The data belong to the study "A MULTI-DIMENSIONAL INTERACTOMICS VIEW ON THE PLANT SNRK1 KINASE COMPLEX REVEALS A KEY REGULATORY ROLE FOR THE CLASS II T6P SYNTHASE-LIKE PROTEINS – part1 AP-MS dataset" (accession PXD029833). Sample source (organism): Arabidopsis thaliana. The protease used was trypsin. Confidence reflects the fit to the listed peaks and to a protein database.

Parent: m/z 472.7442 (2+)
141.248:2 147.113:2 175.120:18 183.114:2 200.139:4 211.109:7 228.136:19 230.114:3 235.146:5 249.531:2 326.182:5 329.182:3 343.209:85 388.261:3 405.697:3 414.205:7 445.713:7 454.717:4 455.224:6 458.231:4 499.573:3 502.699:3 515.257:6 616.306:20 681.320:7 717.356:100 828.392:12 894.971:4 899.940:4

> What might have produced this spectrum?
VQTTGDPAR [99%]

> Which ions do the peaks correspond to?
175.120 y1, 343.209 y3, 458.231 y4, 515.257 y5, 616.306 y6, 717.356 y7, 228.136 b2, 329.182 b3, 326.182 y3-17, 828.392 y8-17, 414.205 y8-18^2+, 211.109 b2-17, 681.320 b7-18, 200.139 a2, 230.114 QT internal

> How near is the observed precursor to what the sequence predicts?
The calculated m/z is 472.7434, so the error is +1.6 ppm.